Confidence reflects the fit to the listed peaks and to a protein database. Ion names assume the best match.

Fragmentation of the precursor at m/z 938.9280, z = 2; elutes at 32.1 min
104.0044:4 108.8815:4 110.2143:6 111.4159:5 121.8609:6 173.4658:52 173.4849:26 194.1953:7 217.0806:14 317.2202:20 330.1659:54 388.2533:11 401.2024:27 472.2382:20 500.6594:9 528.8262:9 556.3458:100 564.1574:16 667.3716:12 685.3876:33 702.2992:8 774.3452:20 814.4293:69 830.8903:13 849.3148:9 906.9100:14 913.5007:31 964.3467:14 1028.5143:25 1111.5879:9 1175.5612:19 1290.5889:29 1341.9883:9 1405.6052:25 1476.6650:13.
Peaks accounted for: y3 +AVK = 317.2202; y4 +A = 388.2533; y6 +PA = 556.3458; y7 +E = 685.3876; y8 +E = 814.4293; y9 +V = 913.5007; y10 +D = 1028.5143; y11 +M[+15.9949] = 1175.5612; y12 +D = 1290.5889; y13 +D = 1405.6052; y14 +A = 1476.6650; y15^2 +A = 774.3452; y16^2 +L = 830.8903; b2 +TD = 217.0806; b3 +L = 330.1659; b4 +A = 401.2024; b5 +A = 472.2382; b7 +DD = 702.2992; b8 +M[+15.9949] = 849.3148; b9 +D = 964.3467; y7-H2O = 667.3716
Rank 1: TDLAADDM[+15.9949]DVEEPAAAVK
Certainty: 99%
Molecular formula: C77H125N19O33S; Monoisotopic mass: 1875.8408 Da; Cleavages seen: 13 of 17; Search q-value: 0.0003; Protein match: Nucleolar protein 56 (nop56, B6K2A9); Residues: 433-450; Observed mass: 1875.841 Da

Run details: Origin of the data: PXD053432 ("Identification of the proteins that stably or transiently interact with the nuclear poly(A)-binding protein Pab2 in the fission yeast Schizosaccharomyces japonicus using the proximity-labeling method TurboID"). Organism(s): Schizosaccharomyces japonicus. The study asks which proteins stably or transiently associate with the nuclear poly(A)-binding protein Pab2 in fission yeast Schizosaccharomyces japonicus, as part of work on Pab2's role in centromeric heterochromatin. Biotinylated proteins from a strain expressing Pab2-TurboID were compared with those from the untagged parental strain. Experimental condition: material: vegetative cells; genotype: Pab2-TurboID fusion; treatment: bait: Pab2-TurboID proximity labeling; extract: streptavidin enrichment of biotinylated proteins. Proteins were cut into peptides with trypsin. For these measurements the instrument was Orbitrap Fusion and fragmentation was done by HCD.